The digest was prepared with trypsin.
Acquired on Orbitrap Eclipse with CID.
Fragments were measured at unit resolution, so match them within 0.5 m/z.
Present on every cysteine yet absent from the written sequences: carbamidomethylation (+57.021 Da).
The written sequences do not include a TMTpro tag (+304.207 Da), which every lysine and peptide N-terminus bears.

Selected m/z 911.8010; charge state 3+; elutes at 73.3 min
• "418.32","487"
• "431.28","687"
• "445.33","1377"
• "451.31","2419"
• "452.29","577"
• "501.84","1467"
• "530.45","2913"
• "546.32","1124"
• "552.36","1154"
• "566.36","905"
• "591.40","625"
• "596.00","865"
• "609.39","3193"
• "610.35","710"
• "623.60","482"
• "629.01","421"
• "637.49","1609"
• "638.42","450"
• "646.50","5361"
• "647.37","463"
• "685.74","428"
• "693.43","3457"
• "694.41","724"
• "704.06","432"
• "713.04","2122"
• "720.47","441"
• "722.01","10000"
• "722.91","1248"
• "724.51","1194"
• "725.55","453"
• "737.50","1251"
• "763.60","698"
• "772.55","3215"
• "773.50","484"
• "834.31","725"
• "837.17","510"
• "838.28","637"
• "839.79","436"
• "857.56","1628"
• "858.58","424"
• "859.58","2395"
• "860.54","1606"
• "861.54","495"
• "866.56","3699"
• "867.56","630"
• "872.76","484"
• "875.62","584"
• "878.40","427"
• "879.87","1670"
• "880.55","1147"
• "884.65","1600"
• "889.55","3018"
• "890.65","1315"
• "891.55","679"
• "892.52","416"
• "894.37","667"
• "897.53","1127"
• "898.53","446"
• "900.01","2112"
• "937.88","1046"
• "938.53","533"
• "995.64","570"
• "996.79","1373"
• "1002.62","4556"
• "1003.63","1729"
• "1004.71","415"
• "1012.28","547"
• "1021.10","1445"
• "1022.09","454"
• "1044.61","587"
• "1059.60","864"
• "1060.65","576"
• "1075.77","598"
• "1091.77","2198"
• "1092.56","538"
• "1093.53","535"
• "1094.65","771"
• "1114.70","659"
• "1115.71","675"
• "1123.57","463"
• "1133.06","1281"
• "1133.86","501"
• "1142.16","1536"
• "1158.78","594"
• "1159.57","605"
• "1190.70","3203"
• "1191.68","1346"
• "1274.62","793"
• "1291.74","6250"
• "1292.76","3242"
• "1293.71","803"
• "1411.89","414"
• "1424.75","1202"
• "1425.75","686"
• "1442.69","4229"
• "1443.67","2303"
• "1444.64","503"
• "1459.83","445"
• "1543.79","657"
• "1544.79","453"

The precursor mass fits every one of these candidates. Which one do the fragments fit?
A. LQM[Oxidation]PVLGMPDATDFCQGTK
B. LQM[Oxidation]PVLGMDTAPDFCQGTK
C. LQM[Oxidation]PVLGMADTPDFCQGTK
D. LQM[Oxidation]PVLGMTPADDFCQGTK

LQM[Oxidation]PVLGMTPADDFCQGTK, labeled D. b and y ion matches: 21 for A, 22 for B, 22 for C and 27 for D.

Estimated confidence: 99%
Labelled peaks: 418.32: b1+; 445.33: b5++; 451.31: y1+; 452.29: y1+ 13C; 501.84: b6++; 530.45: b7++; 546.32: b2+; 552.36: y2+; 591.40: y3-H2O+; 596.00: b8++; 609.39: y3+; 610.35: y3+ 13C; 637.49: b9-H2O++; 646.50: b9++; 693.43: b3+; 694.41: b3+ 13C; 713.04: y10-H2O++; 720.47: y4-NH3+; 722.01: y10++; 737.50: y4+; 772.55: y11++; 857.56: y13-H2O++; 866.56: y13++; 880.55: y5-NH3+; 889.55: b5+; 890.65: b5+ 13C; 897.53: y5+; 898.53: y5+ 13C; 1002.62: b6+; 1003.63: b6+ 13C; 1021.10: y16++; 1044.61: y6+; 1059.60: b7+; 1060.65: b7+ 13C; 1091.77: b17++; 1094.65: y17++; 1133.06: b18-H2O++; 1142.16: b18++; 1158.78: y18++; 1159.57: y7+; 1190.70: b8+; 1191.68: b8+ 13C; 1274.62: y8+; 1291.74: b9+; 1292.76: b9+ 13C; 1424.75: y10-H2O+; 1425.75: y10-H2O+ 13C; 1442.69: y10+; 1443.67: y10+ 13C; 1459.83: b11+; 1543.79: y11+; 1544.79: y11+ 13C